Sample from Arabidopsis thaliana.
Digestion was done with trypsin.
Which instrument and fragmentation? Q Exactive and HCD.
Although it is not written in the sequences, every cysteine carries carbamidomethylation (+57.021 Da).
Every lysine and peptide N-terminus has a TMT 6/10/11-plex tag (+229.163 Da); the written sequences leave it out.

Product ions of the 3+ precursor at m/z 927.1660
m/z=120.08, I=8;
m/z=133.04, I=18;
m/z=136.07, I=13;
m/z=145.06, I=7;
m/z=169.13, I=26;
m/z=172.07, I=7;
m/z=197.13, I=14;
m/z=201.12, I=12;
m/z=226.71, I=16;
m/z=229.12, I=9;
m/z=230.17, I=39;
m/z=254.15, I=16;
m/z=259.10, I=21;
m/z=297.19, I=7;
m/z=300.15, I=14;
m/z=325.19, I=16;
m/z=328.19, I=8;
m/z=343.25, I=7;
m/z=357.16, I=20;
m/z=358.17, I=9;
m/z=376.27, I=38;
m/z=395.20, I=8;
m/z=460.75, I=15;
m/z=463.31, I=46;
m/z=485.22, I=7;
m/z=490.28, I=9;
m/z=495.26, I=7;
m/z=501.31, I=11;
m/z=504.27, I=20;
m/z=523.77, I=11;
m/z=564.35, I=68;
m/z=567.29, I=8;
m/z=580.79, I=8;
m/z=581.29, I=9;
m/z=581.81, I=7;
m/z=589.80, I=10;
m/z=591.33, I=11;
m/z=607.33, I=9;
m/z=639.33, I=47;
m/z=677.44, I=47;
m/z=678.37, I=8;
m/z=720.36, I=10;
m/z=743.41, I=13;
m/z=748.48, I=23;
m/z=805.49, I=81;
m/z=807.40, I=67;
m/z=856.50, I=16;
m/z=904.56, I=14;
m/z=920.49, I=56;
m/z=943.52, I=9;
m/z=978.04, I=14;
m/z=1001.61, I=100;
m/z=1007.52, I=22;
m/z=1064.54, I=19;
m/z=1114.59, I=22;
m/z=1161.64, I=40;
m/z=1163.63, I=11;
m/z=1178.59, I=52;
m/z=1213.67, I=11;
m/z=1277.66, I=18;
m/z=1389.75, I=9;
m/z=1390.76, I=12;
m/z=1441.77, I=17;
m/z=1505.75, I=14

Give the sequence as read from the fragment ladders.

The precursor at m/z 927.1660 with charge 3+ has a neutral mass of 2778.476 Da.

y ladder, starting at 19.018 for water plus a proton, read from the C-terminus:
y1 376.27: +357.25 = K(+229.16)
y2 463.31: +87.04 = S
y3 564.35: +101.04 = T
y4 677.44: +113.09 = L/I
y5 748.48: +71.04 = A
y6 805.49: +57.01 = G
y7 904.56: +99.07 = V
y8 1001.61: +97.05 = P
y9 1161.64: +160.03 = C(+57.02)
y11 1389.75: +228.11 = a gap, perhaps D + L/I, or E + V, or M + P
Beyond the last y ion, up to the whole peptide (MH+): 1389.73 = residues left unassigned

Beginning at a proton (1.007), read the b ions from the N-terminus:
b1 343.25: +342.24 = L/I with the terminal +229.16
b2 490.28: +147.03 = M(+15.99)
b3 591.33: +101.05 = T
b4 678.37: +87.04 = S
b5 807.40: +129.03 = E
b6 920.49: +113.09 = L/I
b7 1007.52: +87.03 = S
b8 1064.54: +57.02 = G
b9 1178.59: +114.05 = N
b10 1277.66: +99.07 = V

The complement of y 1389.75 lies 113.08 from b 1277.66: L/I

Reading, N- to C-terminus: LM[Oxidation]TSELSGNVL{228.11}CPVGALTSK (unresolved stretches are given as masses). L stands for leucine or isoleucine, which have the same mass.

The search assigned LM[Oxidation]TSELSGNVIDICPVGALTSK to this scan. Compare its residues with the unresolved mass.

Gap 228.11 -> DI (228.111)
The peptide's calculated mass is 2778.491 Da.

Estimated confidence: secure
Explained peaks: y1 376.27, y2 463.31, y3 564.35, y4 677.44, y5 748.48, y6 805.49, y7 904.56, y8 1001.61, y8²⁺ 501.31, y9 1161.64, y11 1389.75, b1 343.25, b2 490.28, b3 591.33, b4 678.37, b5 807.40, b6 920.49, b7 1007.52, b8 1064.54, b9 1178.59, b10 1277.66, y12-NH3²⁺ 743.41, y17-H2O²⁺ 978.04, b6-CH4SO 856.50, b7-CH4SO 943.52, b9-CH4SO 1114.59, b10-CH4SO 1213.67, b12-CH4SO 1441.77, int. SG 145.06, int. PV-CO 169.13, int. GN 172.07, int. PV 197.13, int. LS 201.12, int. ID 229.12, int. PVG 254.15, int. SGN 259.10, int. PVGA 325.19, int. VID 328.19, int. CPV 357.16, int. SGNV 358.17, immonium C(cam) 133.04, cleaved tag 230.17, y11 M+1 1390.76